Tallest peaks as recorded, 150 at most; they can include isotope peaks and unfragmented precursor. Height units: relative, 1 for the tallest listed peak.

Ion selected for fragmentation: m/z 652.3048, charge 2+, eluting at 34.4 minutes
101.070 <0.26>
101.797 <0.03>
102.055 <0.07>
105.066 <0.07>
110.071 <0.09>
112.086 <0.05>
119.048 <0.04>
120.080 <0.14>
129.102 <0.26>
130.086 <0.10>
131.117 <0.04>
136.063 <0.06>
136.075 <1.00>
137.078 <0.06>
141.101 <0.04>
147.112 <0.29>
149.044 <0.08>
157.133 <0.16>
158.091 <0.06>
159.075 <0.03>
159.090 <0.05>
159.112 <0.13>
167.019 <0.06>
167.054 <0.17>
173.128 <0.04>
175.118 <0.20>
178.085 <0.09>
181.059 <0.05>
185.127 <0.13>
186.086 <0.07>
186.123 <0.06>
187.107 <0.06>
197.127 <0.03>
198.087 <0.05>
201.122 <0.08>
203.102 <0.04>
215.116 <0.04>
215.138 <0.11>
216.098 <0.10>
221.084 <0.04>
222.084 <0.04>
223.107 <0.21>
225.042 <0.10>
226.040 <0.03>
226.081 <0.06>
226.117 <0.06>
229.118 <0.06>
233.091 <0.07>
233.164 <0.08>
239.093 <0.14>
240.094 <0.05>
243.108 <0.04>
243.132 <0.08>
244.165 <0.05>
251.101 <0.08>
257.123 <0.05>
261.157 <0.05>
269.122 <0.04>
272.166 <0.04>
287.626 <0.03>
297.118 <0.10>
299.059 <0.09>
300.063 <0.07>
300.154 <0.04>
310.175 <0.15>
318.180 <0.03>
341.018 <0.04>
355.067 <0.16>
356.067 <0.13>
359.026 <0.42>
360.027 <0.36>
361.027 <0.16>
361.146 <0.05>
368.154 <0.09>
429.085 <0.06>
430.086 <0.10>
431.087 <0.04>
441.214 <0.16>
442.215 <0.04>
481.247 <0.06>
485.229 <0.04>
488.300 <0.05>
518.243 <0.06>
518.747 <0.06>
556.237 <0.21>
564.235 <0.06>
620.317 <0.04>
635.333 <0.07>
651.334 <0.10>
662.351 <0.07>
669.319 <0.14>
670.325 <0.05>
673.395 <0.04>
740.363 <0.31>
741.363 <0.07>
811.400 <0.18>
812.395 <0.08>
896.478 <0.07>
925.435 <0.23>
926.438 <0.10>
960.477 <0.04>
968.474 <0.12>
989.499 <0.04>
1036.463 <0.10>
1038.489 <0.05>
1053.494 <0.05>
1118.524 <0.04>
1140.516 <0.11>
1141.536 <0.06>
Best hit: YSQNAALDMYK (confidence 99%)
Modifications: none; Molecular formula: C57H86N14O19S; Calculated mass: 1302.5914 Da; Precursor error: +2.8 ppm; Explained intensity: 42%; Precursor neutral mass: 1302.595 Da; Residues the ladder does not order: none
Identified fragments: immonium Q (101.07); y1-H2O (129.10); y1-NH3 (130.09); immonium Y (136.08); immonium Y isotope (137.08); y1 (147.11); a2 (223.11); b2-H2O (233.09); b2 (251.10); int. NAA (257.12); int. ALD (300.15); y2 (310.18); b3-H2O (361.15); y3 (441.21); y3 isotope (442.22); y9-H2O²⁺ (518.24); y9-H2O²⁺ isotope (518.75); y4 (556.24); b5 (564.24); y5 (669.32); y5 isotope (670.33); y6 (740.36); y6 isotope (741.36); y7 (811.40); y8 (925.44); y8 isotope (926.44); y9-NH3 (1036.46); y9 (1053.49); y10 (1140.52)

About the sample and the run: Digestion enzyme: trypsin. Note that the instrument was Q Exactive HF-X.